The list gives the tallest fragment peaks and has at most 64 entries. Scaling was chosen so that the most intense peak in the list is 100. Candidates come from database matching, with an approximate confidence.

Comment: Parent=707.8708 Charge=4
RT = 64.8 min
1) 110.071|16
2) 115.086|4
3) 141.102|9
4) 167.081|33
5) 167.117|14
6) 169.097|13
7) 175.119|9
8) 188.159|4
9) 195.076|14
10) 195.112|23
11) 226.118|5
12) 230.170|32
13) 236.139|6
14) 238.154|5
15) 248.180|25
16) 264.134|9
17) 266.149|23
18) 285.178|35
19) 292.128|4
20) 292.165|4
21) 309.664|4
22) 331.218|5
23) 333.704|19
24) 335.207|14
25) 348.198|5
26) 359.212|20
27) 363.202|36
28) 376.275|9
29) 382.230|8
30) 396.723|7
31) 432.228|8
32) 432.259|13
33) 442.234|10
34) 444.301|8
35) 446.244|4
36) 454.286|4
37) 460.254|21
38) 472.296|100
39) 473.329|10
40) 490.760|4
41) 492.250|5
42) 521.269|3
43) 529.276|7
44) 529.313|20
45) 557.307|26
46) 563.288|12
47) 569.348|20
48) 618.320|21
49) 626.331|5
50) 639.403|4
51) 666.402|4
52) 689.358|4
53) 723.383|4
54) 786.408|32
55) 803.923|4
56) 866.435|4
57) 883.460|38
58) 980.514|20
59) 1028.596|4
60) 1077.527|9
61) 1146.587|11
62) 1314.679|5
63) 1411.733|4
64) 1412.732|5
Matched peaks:
175.119: y1
521.269: y5
618.320: y6
309.664: y6++
689.358: y7
786.408: y8
883.460: y9
442.234: y9++
980.514: y10
490.760: y10++
359.212: b1
472.296: b2
569.348: b3
666.402: b4
1028.596: b8
866.435: y9-NH3
1146.587: y12-H3PO4
1314.679: y14-H3PO4
1411.733: y15-H3PO4
454.286: b2-H2O
331.218: a1
444.301: a2
266.149: int PPA
292.165: int PPP
363.202: int PPPA
460.254: int PPPPA
557.307: int PPPPPA
230.170: intact tag
1412.732: y15-H3PO4 iso1
Best match: [+229.1629]-ELPPPPPAPPPPPAPS[+79.9663]PPPAPATSSR
Estimated confidence: 0.99
Other candidates: none
Precursor error: +1.0 ppm
Matched intensity: 55%
From protein: Histone-lysine N-methyltransferase 2B (KMT2B, Q9UMN6)
Location: 617-642
Protein's organism: Homo sapiens
Order not fixed by the main ion series: P5-A8, P9-S16, A22-S25

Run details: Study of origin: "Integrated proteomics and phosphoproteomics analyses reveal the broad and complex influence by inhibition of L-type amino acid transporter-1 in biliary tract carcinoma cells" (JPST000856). Sample origin: Homo sapiens. Sample details: strain: KKU-213; material: biliary tract cancer cells; extract: IMAC phosphopeptide enrichment. Cleavage enzyme: trypsin. Measurements were performed with Q Exactive as the instrument.